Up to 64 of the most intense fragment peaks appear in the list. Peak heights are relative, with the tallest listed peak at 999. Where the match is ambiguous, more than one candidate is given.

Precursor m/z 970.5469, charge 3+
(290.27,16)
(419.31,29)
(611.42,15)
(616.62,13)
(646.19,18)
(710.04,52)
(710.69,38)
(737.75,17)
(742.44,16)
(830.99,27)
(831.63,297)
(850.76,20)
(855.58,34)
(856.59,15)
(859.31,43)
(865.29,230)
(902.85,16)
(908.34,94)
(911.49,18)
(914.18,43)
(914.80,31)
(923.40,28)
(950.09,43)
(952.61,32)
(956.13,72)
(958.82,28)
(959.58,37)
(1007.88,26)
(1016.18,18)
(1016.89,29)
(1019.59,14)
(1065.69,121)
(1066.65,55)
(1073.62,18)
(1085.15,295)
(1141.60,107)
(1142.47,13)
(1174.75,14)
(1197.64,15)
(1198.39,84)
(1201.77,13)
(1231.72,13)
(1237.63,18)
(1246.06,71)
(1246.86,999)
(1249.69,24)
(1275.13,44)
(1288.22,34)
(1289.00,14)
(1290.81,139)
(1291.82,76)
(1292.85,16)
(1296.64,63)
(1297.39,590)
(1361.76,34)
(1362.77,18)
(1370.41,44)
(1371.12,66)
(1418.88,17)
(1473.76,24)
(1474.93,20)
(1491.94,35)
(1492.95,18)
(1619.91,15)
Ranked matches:
1. (cam)-IFTPLLHQIELEKPKPIPYIYGSR (85%)
Modifications: carbamidomethylation on the N-terminus; Calculated mass: 2908.6215 Da; Matched intensity: 23%; Bond coverage: 9 of 23; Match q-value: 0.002; Protein match: Glucose-6-phosphate 1-dehydrogenase (G6PD, P11413); Protein positions: 464-487; Organism: Homo sapiens; Neutral mass: 2908.619 Da; Residues the ladder does not order: P4-L5, L6-E10, L11-E12, P14-K15, P16-I17, P18-R24
What each peak is: y7+ (855.58) | y9+ +PI (1065.69) | y11+ +PK (1290.81) | y12+ +K (1418.88) | y12++ (710.04) | y14++ +LE (830.99) | y19++ (1141.60) | y22+++ +TPL (865.29) | y23++ +F (1370.41) | b3+ +(cam)-IFT (419.31) | b10+ (1249.69) | b12+ +LE (1491.94) | b15++ +KPK (923.40) | y7+ M+1 (856.59) | y9+ M+1 (1066.65) | y11+ M+1 (1291.82) | b12+ M+1 (1492.95)

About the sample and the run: Species of origin: Homo sapiens. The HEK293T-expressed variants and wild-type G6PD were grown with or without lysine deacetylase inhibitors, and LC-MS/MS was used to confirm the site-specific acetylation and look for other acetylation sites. Experimental condition: genotype: G6PD site-specific acetyl-lysine K89; extract: in-gel trypsin digest of G6PD band. Digestion was done with trypsin. Setup: LTQ Orbitrap, CID. Fragment tolerance: 0.5 m/z.